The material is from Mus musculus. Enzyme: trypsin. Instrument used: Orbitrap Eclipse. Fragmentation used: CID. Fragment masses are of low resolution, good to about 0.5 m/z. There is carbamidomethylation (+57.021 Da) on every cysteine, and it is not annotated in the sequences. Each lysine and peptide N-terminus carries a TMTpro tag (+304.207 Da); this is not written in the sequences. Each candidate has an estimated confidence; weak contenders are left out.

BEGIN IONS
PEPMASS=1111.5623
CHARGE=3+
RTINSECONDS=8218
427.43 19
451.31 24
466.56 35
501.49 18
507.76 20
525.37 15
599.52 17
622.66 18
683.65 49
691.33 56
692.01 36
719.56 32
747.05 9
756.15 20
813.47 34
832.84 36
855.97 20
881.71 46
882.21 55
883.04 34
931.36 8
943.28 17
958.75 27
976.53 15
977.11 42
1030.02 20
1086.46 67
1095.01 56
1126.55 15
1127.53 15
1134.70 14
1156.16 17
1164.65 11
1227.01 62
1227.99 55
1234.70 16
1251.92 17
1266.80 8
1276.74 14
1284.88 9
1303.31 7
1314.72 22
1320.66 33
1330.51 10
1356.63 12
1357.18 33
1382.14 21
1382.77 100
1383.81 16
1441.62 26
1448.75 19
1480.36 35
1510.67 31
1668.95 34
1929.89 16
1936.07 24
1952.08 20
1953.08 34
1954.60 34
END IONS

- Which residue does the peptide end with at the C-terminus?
  Lysine, K.

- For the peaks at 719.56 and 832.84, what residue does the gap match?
  A difference of 113.28 is observed; it matches leucine or isoleucine (L/I), residue mass 113.08.

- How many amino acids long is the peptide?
  It contains 24 residues.

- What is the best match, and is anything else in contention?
  1. AFVPISGWNGDNM(ox)LEPSANMPWFK [firm]

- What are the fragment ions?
  m/z 451.31: y1
m/z 881.71: y4
m/z 1126.55: y6
m/z 599.52: y7++
m/z 1284.88: y8
m/z 1510.67: y10
m/z 756.15: y10++
m/z 943.28: y13++
m/z 1086.46: y16++
m/z 1356.63: y21++
m/z 622.66: b3
m/z 719.56: b4
m/z 832.84: b5
m/z 1276.74: b9
m/z 1448.75: b11
m/z 1952.08: b15
m/z 1227.01: b20++
m/z 1441.62: b23++
m/z 958.75: b7-H2O
m/z 1134.70: a8
m/z 976.53: b15++ or b7

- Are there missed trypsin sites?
  No.